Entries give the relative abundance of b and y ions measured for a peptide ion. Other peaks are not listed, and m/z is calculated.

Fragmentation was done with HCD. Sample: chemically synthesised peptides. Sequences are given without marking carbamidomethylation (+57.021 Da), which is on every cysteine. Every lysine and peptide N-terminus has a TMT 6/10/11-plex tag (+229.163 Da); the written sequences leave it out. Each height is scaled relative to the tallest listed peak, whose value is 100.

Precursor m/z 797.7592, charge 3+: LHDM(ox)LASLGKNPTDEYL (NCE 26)
295.165	29	y2
298.174	6	b3^2+
343.254	6	b1
371.691	65	b4^2+
428.233	76	b5^2+
463.752	71	b6^2+
507.268	41	b7^2+
563.810	6	b8^2+
592.321	6	b9^2+
595.340	12	b3
737.335	24	y6
742.376	6	b4
770.950	59	b10^2+
827.971	100	b11^2+
855.460	6	b5
926.497	12	b6
927.021	12	b13^2+
984.535	18	b14^2+
1013.529	6	b7
1049.056	24	b15^2+
1265.657	18	y9
1378.742	6	y10
1465.774	12	y11

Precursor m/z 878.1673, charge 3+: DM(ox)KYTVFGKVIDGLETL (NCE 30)
132.102	40	y1
233.150	100	y2
345.197	60	b1
506.781	20	b4^2+
557.304	60	b5^2+
606.839	60	b6^2+
887.512	20	b9^2+
937.047	20	b10^2+
993.589	20	b11^2+
1051.102	40	b12^2+
1079.613	20	b13^2+
1136.155	20	b14^2+
1200.676	40	b15^2+

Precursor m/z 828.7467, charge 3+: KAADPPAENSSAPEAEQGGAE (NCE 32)
148.060	16	y1
219.098	11	y2
333.140	8	y4
422.768	66	b4^2+
461.199	10	y5
471.295	5	b5^2+
519.821	3	b6^2+
555.340	11	b7^2+
590.242	4	y6
619.861	12	b8^2+
676.882	13	b9^2+
720.398	19	b10^2+
763.914	39	b11^2+
799.433	87	b12^2+
844.529	100	b4
887.374	13	y9
912.481	17	b14^2+
947.999	8	b15^2+
1012.520	11	b16^2+
1076.550	4	b17^2+

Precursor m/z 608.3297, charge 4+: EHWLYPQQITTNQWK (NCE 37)
281.681	2	y2^2+
376.276	100	y1
479.753	23	b5^2+
528.279	3	b6^2+
562.355	59	y2
592.309	11	b7^2+
656.338	20	b8^2+
690.414	12	y3
712.880	7	b9^2+
804.457	6	y4
905.504	4	y5
958.498	12	b5
1006.552	2	y6

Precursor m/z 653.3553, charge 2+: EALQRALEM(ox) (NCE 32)
166.053	9	y1
295.096	5	y2
359.213	19	b1
408.180	2	y3
414.250	24	b5^2+
430.250	14	b2
449.769	8	b6^2+
506.311	13	b7^2+
543.334	23	b3
570.832	100	b8^2+
635.318	2	y5
671.393	14	b4
763.377	4	y6
876.461	6	y7
947.498	14	y8
1011.615	3	b7
1140.657	6	b8

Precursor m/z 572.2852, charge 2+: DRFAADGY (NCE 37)
182.081	14	y1
239.103	10	y2
345.197	6	b1
354.130	1	y3
360.206	4	b4^2+
395.724	6	b5^2+
453.238	100	b6^2+
481.748	7	b7^2+
501.298	2	b2
719.404	1	b4
790.441	2	b5
799.373	4	y7
905.468	3	b6
962.489	1	b7

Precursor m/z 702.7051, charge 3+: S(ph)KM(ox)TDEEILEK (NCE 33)
309.705	4	y3^2+
376.276	78	y1
377.717	10	b2^2+
397.169	18	b1
451.235	5	b3^2+
505.318	71	y2
559.272	39	b5^2+
618.402	100	y3
623.793	14	b6^2+
688.314	38	b7^2+
731.486	41	y4
744.857	23	b8^2+
801.399	11	b9^2+
855.473	7	y10^2+
860.529	21	y5
989.572	40	y6
1104.599	10	y7
1205.646	6	y8